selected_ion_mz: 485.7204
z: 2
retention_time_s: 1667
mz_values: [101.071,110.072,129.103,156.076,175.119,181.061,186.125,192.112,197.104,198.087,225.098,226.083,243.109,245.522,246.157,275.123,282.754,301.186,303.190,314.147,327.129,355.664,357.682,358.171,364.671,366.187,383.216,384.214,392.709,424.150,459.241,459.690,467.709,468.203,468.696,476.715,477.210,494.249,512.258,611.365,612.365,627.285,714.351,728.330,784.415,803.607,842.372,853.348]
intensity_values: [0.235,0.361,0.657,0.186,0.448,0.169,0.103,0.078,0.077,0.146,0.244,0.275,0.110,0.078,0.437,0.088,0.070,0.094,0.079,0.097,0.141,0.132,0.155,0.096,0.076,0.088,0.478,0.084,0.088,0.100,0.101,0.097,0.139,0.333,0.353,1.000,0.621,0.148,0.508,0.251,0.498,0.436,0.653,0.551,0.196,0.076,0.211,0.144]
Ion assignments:
a1 101.071
imm H 110.072
y1 175.119
b2-H2O 225.098
b2-NH3 226.083
b2 243.109
y2 246.157
y5²⁺ 314.147
b3-NH3 327.129
y6-H2O²⁺ 355.664
y6²⁺ 364.671
y3-NH3 366.187
y3 383.216
precursor-H2O²⁺ 476.715
precursor-NH3²⁺ 477.210
y4-H2O 494.249
y4 512.258
y5 627.285
y6 728.330
y7 842.372
Potential peptides:
#1 QNTDEHAR (99%)
Modified residues: none
Theoretical neutral mass: 969.4264 Da
Precursor mass error: -0.2 ppm
Share of listed intensity explained: 56%
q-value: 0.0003
From protein: Dolichyl-diphosphooligosaccharide--protein glycosyltransferase subunit STT3B (STT3B, Q8TCJ2)
Protein positions: 593-600
Taxon: Homo sapiens
Precursor neutral mass: 969.426 Da
Order not fixed by the main ion series: none

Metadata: Sample source (organism): Homo sapiens. Sample conditions: strain: Huh7.5; material: hepatoma cells; treatment: transfected with eYFP-ATZ; extract: GFP-Trap pull-down of eYFP-ATZ. The enzyme used for digestion was trypsin. The data were collected using HCD fragmentation.